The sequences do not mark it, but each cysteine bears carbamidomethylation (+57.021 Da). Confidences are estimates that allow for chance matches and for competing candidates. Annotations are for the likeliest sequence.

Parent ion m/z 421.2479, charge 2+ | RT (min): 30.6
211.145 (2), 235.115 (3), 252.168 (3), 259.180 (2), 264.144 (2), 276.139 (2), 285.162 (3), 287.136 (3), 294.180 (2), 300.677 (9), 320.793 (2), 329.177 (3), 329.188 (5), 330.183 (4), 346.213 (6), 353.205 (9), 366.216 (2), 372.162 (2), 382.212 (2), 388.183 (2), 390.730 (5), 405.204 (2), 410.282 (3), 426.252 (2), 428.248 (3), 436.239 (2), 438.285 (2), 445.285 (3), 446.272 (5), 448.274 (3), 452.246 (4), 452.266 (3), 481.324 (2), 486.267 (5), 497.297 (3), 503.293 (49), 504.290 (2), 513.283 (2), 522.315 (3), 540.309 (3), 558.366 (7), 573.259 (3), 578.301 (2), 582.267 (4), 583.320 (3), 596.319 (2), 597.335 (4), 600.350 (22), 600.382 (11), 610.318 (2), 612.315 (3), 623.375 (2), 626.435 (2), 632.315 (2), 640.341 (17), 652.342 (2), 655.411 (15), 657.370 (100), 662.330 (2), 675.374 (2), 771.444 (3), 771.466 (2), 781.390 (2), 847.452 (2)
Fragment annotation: 446.272 y4 | 503.293 y5 | 600.350 y6 | 300.677 y6++ | 657.370 y7 | 329.188 y7++ | 486.267 y5-NH3 | 583.320 y6-NH3 | 640.341 y7-NH3
Call: ALGPGGLTR (confident, 99%)
Chemical formula: C36H64N12O11; Explained intensity: 54%; Cleavages seen: 4 of 8; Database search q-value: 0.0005; Neutral mass: 840.481 Da

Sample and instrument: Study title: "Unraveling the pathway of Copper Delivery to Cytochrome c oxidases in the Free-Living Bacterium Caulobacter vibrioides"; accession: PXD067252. organism=Caulobacter vibrioides NA1000. Experimental condition: strain: NA1000; material: whole cells. The protein sample was treated with trypsin for digestion. Tandem mass spectra were obtained on timsTOF Pro.